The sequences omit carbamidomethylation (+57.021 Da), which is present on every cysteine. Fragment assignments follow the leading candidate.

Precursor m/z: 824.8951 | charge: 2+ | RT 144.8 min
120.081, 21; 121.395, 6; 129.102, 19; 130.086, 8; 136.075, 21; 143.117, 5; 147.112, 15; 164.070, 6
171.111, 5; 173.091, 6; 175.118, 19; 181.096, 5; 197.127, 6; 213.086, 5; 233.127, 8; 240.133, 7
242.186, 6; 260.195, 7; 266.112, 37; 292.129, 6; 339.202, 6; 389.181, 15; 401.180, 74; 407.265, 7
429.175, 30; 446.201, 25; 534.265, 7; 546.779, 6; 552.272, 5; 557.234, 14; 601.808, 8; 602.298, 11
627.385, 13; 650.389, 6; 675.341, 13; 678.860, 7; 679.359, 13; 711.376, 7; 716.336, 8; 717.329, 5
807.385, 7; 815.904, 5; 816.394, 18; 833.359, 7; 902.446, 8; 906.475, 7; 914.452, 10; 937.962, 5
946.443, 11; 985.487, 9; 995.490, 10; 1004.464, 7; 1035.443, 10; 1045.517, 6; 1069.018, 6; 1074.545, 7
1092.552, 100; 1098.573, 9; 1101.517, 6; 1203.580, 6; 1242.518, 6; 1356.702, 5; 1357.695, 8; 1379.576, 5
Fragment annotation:
m/z 147.11: y1
m/z 260.20: y2
m/z 407.27: y3
m/z 650.39: y5
m/z 995.49: y8
m/z 1092.55: y9
m/z 546.78: y9++
m/z 266.11: b3
m/z 429.18: b4
m/z 557.23: b5
m/z 1242.52: b11
m/z 129.10: y1-H2O
m/z 130.09: y1-NH3
m/z 242.19: y2-H2O
m/z 1074.55: y9-H2O
m/z 1203.58: y10-NH3
m/z 601.81: y10-H2O++
m/z 602.30: y10-NH3++
m/z 401.18: a4
m/z 292.13: internal-YQ
m/z 389.18: internal-PYQ
m/z 446.20: internal-GPYQ
m/z 120.08: F immonium
m/z 136.08: Y immonium
Candidate peptides: {"[Gln->pyro-Glu]-QGPYQPTEDKDFLK": "near certain, 99%"}
Mods: cyclisation to pyroglutamate on the N-terminus
Chemical formula: C75H109N17O25
Theoretical neutral mass: 1647.7781 Da
Bond coverage: 8 of 13
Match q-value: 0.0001
Order not shown by the fragments: Q1-P3, T7-D9, K10-D11

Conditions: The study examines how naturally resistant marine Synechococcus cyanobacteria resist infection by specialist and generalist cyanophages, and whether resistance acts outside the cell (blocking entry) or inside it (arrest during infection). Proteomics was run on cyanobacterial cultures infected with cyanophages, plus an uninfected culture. Proteins were cut into peptides with trypsin. Instrument = Q Exactive; fragmentation = HCD.